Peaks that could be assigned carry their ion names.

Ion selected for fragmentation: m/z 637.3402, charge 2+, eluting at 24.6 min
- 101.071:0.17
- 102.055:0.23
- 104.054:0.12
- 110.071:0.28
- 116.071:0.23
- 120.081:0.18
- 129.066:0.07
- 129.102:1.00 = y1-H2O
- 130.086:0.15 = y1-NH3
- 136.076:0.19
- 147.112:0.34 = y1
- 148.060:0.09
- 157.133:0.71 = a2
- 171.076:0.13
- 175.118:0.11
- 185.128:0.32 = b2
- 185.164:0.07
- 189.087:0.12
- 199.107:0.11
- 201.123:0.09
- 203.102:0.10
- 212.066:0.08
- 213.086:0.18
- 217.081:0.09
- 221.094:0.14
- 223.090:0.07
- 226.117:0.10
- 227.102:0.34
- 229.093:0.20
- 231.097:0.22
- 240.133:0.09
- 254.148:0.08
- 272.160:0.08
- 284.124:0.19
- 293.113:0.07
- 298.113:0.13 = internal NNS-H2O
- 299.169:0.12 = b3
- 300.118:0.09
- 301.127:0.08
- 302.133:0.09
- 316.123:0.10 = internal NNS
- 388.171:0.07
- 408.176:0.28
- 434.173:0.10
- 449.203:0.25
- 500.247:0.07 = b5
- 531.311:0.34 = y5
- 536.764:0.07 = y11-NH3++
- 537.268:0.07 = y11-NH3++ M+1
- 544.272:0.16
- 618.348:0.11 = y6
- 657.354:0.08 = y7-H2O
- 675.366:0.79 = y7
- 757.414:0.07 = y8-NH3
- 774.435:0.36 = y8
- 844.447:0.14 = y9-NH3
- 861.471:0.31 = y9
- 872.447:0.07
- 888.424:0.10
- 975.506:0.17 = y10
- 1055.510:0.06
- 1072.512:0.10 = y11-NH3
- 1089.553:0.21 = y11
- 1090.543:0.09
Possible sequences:
#1 AINNSVGSPSSIK: 99%
Modified residues: none; Formula: C53H92N16O20; Monoisotopic mass: 1272.6674 Da; Error: -1.2 ppm; Protein: Outer dynein arm-docking complex subunit 4 (ODAD4, Q96NG3); Position in protein: 126-138; Observed mass: 1272.666 Da; Order not shown by the fragments: A1-I2, P9-I12

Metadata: Biological source: Homo sapiens. The sample: material: ejaculated spermatozoa. Fragmentation | HCD.